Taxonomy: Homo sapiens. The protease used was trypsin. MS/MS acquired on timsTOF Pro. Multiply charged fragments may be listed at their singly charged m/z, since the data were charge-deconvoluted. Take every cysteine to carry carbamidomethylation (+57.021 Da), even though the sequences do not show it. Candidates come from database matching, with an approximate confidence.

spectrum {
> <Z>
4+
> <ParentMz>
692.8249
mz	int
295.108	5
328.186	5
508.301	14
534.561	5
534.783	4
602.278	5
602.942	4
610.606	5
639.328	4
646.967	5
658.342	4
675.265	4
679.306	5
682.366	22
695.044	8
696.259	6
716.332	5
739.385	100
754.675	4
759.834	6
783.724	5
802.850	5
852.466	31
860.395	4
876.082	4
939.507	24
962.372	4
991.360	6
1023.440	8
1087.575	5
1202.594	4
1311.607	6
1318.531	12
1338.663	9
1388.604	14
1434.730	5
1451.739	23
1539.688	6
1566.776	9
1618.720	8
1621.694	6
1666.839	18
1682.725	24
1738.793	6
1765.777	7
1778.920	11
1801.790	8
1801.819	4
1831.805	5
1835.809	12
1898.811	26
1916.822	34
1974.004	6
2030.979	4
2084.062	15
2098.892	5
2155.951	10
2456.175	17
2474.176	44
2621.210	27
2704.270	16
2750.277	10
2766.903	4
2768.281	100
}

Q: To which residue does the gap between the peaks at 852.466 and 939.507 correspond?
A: The gap is 87.041, which matches serine (S), residue mass 87.032.

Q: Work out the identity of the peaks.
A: y4+ 508.30, y6+ 682.37, y7+ 739.39, y8+ 852.47, y9+ 939.51, y12+ 1338.66, y13+ 1451.74, y14+ 1566.78, y16+ 1778.92, y17+++ 639.33, y18+++ 658.34, y22+ 2474.18, y23+ 2621.21, b2+ 295.11, b14+ 1682.73, b15+++ 610.61, b16+ 1916.82, y10-H2O++ 534.78, y13-NH3+ 1434.73, y19-H2O+ 2084.06, y22-H2O+ 2456.18, b14-CH4SO+ 1618.72, b15-CH4SO+ 1765.78, b16-H2O+ 1898.81, b19-H2O+ 2155.95, precursor+ 2768.28, internal IVD 328.19

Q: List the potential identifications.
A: FM[Oxidation]EENEGHIVDIHDFSLGSSPHVR
ID confidence: firm